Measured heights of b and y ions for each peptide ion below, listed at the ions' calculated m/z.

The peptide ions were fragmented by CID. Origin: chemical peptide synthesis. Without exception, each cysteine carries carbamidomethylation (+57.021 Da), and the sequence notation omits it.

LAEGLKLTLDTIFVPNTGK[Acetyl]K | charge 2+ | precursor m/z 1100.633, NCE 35
Mz:374.240 abundance:2 assignment:y3
Mz:475.287 abundance:6 assignment:y4
Mz:484.277 abundance:3 assignment:b5
Mz:589.330 abundance:2 assignment:y5
Mz:612.372 abundance:3 assignment:b6
Mz:686.383 abundance:100 assignment:y6
Mz:687.885 abundance:31 assignment:y12++
Mz:708.411 abundance:3 assignment:b13++
Mz:725.456 abundance:11 assignment:b7
Mz:785.452 abundance:21 assignment:y7
Mz:826.503 abundance:5 assignment:b8
Mz:858.998 abundance:4 assignment:y15++
Mz:914.017 abundance:2 assignment:b17++
Mz:915.540 abundance:3 assignment:y16++
Mz:932.520 abundance:31 assignment:y8
Mz:939.587 abundance:10 assignment:b9
Mz:942.527 abundance:2 assignment:b18++
Mz:944.051 abundance:6 assignment:y17++
Mz:1008.572 abundance:7 assignment:y18++
Mz:1027.580 abundance:3 assignment:b19++
Mz:1044.091 abundance:3 assignment:y19++
Mz:1045.604 abundance:8 assignment:y9
Mz:1054.614 abundance:25 assignment:b10
Mz:1146.652 abundance:21 assignment:y10
Mz:1155.662 abundance:5 assignment:b11
Mz:1261.679 abundance:19 assignment:y11
Mz:1268.746 abundance:17 assignment:b12
Mz:1374.763 abundance:11 assignment:y12
Mz:1415.814 abundance:13 assignment:b13
Mz:1475.810 abundance:19 assignment:y13
Mz:1514.883 abundance:59 assignment:b14
Mz:1588.895 abundance:12 assignment:y14
Mz:1716.990 abundance:2 assignment:y15
Mz:1827.026 abundance:1 assignment:b17

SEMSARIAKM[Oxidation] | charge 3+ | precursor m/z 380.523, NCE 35
Mz:166.053 abundance:6 assignment:y1
Mz:217.082 abundance:22 assignment:b2
Mz:331.650 abundance:2 assignment:b6++
Mz:348.122 abundance:1 assignment:b3
Mz:353.207 abundance:22 assignment:y6++
Mz:396.723 abundance:16 assignment:y7++
Mz:462.244 abundance:100 assignment:y8++
Mz:478.269 abundance:5 assignment:y4
Mz:487.758 abundance:24 assignment:b9++
Mz:526.765 abundance:4 assignment:y9++

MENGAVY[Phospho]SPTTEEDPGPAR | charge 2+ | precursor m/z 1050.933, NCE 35
Mz:343.209 abundance:2 assignment:y3
Mz:375.133 abundance:1 assignment:b3
Mz:400.230 abundance:11 assignment:y4
Mz:486.225 abundance:5 assignment:y9++
Mz:497.283 abundance:100 assignment:y5
Mz:503.192 abundance:5 assignment:b5
Mz:585.275 abundance:9 assignment:y11++
Mz:602.260 abundance:8 assignment:b6
Mz:612.310 abundance:9 assignment:y6
Mz:741.353 abundance:9 assignment:y7
Mz:799.840 abundance:5 assignment:y14++
Mz:835.359 abundance:2 assignment:y15++
Mz:845.290 abundance:27 assignment:b7
Mz:863.870 abundance:4 assignment:y16++
Mz:870.395 abundance:18 assignment:y8
Mz:920.891 abundance:18 assignment:y17++
Mz:932.322 abundance:19 assignment:b8
Mz:971.443 abundance:14 assignment:y9
Mz:985.412 abundance:4 assignment:y18++
Mz:1029.375 abundance:2 assignment:b9
Mz:1072.491 abundance:3 assignment:y10
Mz:1130.422 abundance:5 assignment:b10
Mz:1169.543 abundance:85 assignment:y11
Mz:1231.470 abundance:5 assignment:b11
Mz:1256.575 abundance:96 assignment:y12
Mz:1360.513 abundance:7 assignment:b12
Mz:1489.555 abundance:12 assignment:b13
Mz:1499.605 abundance:94 assignment:y13
Mz:1598.673 abundance:32 assignment:y14
Mz:1604.582 abundance:68 assignment:b14
Mz:1669.711 abundance:3 assignment:y15
Mz:1726.732 abundance:5 assignment:y16
Mz:1758.656 abundance:2 assignment:b16
Mz:1926.746 abundance:3 assignment:b18

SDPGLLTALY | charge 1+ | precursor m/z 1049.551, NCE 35
Mz:580.334 abundance:2 assignment:y5
Mz:583.309 abundance:6 assignment:b6
Mz:684.356 abundance:8 assignment:b7
Mz:755.393 abundance:33 assignment:b8
Mz:847.492 abundance:22 assignment:y8
Mz:868.477 abundance:100 assignment:b9